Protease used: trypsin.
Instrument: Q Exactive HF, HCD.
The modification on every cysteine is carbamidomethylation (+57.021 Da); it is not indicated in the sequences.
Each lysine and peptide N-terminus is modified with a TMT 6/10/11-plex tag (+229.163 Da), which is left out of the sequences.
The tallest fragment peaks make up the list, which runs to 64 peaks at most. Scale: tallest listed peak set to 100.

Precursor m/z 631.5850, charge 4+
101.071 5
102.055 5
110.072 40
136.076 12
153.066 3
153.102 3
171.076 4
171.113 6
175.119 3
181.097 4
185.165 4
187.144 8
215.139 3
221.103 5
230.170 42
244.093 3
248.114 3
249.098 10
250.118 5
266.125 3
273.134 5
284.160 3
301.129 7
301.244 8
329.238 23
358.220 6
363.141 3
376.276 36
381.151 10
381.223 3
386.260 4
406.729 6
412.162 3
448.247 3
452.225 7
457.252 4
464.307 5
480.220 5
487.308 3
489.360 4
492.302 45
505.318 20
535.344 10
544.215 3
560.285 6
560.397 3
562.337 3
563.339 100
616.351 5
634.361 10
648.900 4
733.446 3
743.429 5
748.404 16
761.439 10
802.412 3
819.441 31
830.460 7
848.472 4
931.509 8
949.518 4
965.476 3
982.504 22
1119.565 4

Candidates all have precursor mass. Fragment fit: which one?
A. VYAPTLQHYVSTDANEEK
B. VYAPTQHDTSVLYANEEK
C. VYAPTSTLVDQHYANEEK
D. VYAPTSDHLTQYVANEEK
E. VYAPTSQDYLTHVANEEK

Answer C: VYAPTSTLVDQHYANEEK. For the b and y ions, the match counts are 9 for A, 10 for B, 14 for C, 10 for D and 10 for E.

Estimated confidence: 0.99
Assignments:
101.07 immonium Q
102.06 immonium E
110.07 immonium H
136.08 immonium Y
187.14 int(TL-CO)
215.14 int(TL)
230.17 tag ion
244.09 int(DQ)
266.13 int(QH)
273.13 int(HY-CO)
301.13 int(HY)
301.24 a1
329.24 b1
376.28 y1
381.15 int(DQH)
464.31 a2
480.22 int(VDQH)
487.31 y2-H2O
492.30 b2
505.32 y2
535.34 a3
544.22 int(DQHY)
560.29 y7(2+)
563.34 b3
616.35 y3-H2O
634.36 y3
733.45 a5
743.43 b5-H2O
748.40 y4
761.44 b5
802.41 y5-NH3
819.44 y5
830.46 b6-H2O
848.47 b6
931.51 b7-H2O
949.52 b7
965.48 y6-NH3
982.50 y6
1119.57 y7